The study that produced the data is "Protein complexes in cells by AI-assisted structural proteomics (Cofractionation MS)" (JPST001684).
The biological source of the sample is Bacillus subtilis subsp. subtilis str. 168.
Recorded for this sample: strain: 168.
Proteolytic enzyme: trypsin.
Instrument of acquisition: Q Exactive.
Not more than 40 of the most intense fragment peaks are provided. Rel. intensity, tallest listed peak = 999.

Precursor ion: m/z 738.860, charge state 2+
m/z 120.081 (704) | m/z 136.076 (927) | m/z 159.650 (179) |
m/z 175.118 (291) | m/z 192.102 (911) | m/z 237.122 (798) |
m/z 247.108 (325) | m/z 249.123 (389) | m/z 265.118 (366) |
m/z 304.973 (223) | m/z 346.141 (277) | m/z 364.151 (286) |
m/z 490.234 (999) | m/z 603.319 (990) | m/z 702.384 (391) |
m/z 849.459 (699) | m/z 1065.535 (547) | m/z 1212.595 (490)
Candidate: YTFDTFVIGSGNR - 0.99
Modifications: none; Theoretical neutral mass: 1475.7045 Da; Matched intensity: 87%; Bonds covered: 7 of 12; Source protein: Chromosomal replication initiator protein DnaA (dnaA, P05648); Species: Bacillus subtilis; Stretches of unproven order: Y1-T2, D4-T5, G9-N12
Explained peaks: 120.081 [imm. F], 136.076 [imm. Y], 175.118 [y1], 237.122 [a2], 247.108 [b2-H2O], 249.123 [internal-TF], 265.118 [b2], 346.141 [internal-TFD-H2O], 364.151 [internal-TFD], 490.234 [y5], 603.319 [y6], 702.384 [y7], 849.459 [y8], 1065.535 [y10], 1212.595 [y11]